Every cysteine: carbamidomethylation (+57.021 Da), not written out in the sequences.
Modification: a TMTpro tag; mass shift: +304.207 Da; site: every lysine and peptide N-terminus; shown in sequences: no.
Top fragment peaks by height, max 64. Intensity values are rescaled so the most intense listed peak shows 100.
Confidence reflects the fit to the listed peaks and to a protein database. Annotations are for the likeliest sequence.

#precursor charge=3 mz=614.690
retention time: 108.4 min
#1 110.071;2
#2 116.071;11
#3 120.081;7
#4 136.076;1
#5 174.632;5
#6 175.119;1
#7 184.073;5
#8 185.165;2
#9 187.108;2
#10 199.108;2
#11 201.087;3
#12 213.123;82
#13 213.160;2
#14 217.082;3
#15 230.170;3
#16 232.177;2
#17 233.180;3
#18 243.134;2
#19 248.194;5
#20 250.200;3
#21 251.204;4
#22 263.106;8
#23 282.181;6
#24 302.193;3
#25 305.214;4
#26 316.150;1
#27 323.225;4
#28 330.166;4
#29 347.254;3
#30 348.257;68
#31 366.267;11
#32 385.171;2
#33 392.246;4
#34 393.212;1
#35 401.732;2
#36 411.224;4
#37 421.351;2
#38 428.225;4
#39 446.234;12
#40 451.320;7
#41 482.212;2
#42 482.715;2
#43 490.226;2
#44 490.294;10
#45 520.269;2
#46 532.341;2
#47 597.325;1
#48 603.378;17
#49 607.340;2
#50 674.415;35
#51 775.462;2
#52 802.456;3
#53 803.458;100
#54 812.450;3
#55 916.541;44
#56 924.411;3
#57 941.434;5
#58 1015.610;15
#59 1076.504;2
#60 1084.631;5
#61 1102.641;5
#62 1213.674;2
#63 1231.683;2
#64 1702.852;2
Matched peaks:
116.071,y1 +P
213.123,y2 +P
490.294,b2 +AN
603.378,b3 +L
674.415,b4 +A
803.458,b5 +E
916.541,b6 +L
1015.610,b7 +V
1102.641,b8 +S
1231.683,b9 +E
1084.631,b8-H2O
1213.674,b9-H2O
348.257,a1
775.462,a5
185.165,int. LV-CO
187.108,int. VS
201.087,int. AE
213.160,int. LV
217.082,int. SE
243.134,int. EL
316.150,int. VSE
330.166,int. SEL
305.214,cleaved tag
Top candidate: ANLAELVSELVSVPP 99%
Monoisotopic mass: 1841.0471 Da
Taxon: Rattus norvegicus
Observed mass: 1841.048 Da
Residues whose order the peaks leave open: A1-N2, L10-V13

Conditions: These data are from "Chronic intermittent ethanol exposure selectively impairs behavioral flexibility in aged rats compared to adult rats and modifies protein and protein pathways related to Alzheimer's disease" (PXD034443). The sample was obtained from Rattus norvegicus. The protease used was trypsin. Run on Q Exactive HF.